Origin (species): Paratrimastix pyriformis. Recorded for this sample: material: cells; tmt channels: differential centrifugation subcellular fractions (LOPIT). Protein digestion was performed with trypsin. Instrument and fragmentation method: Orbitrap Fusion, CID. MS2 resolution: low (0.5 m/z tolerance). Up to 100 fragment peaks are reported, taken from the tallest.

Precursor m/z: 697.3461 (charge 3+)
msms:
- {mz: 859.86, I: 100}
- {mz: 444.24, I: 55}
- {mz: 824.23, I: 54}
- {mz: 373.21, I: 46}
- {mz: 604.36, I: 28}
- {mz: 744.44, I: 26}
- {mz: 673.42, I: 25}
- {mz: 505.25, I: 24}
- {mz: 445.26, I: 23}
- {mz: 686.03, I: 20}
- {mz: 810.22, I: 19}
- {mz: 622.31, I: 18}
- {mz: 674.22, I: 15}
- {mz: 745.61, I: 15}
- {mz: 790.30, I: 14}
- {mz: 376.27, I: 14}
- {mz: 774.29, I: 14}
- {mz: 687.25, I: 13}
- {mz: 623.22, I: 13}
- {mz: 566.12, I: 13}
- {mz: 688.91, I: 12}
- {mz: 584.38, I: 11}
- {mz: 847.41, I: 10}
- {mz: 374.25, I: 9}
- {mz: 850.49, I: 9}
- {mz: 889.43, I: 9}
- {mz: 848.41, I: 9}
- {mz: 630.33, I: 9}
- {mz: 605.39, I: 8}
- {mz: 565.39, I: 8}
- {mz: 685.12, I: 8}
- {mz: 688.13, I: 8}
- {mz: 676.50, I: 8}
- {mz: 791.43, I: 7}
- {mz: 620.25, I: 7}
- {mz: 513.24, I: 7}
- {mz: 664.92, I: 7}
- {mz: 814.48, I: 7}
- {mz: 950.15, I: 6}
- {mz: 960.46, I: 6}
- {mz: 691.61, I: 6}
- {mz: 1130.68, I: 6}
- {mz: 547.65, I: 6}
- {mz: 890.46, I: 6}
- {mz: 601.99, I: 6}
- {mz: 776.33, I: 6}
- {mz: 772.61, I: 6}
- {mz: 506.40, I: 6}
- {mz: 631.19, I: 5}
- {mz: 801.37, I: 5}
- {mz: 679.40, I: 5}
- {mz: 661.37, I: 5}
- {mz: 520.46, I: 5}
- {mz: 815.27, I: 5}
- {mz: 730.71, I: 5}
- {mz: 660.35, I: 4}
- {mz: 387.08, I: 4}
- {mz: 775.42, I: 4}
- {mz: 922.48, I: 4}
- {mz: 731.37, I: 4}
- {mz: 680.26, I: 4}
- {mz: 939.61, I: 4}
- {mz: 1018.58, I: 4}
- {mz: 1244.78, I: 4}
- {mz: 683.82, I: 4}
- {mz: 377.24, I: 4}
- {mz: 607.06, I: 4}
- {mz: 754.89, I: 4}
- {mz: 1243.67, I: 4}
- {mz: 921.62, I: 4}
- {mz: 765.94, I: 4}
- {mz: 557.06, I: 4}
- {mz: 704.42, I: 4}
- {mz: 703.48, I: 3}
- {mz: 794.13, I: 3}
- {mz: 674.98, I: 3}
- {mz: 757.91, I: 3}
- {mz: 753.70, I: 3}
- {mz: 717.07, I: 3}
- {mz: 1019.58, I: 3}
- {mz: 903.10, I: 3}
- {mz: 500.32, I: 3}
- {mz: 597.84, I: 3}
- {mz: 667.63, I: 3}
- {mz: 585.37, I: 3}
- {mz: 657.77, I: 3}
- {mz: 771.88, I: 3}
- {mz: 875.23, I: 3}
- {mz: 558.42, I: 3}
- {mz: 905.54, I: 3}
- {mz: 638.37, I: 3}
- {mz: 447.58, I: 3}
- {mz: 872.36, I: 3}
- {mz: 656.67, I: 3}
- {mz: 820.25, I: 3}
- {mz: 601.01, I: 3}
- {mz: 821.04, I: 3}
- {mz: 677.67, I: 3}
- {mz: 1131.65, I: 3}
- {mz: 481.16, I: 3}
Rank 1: [+229.1629]-ALVAC[+57.0215]PC[+57.0215]ELC[+57.0215]GWAPTR - high, 99%
Formula: C87[13C]4H145N24[15N]O25S3
Theoretical neutral mass: 2089.0110 Da
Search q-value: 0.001
Protein match: MYND-type domain-containing protein (PAPYR_369, A0ABQ8UVK3)
Protein positions: 412-427
Species: Paratrimastix pyriformis
Precursor neutral mass: 2089.016 Da
Order taken from the database: A1-A4, P6-E8, C10-G11, P14-R16
Annotated peaks: b13++ (859.86); y4 (444.24); b12++ (824.23); y3 (373.21); b5 (744.44); y4 iso1 (445.26); b9++ (622.31); b5 iso1 (745.61); b8++ (566.12); b4 (584.38); y7 (847.41); y3 iso1 (374.25); b13-H2O++ (850.49); y5 (630.33); y8 (960.46); b9 (1243.67); b4 iso1 (585.37)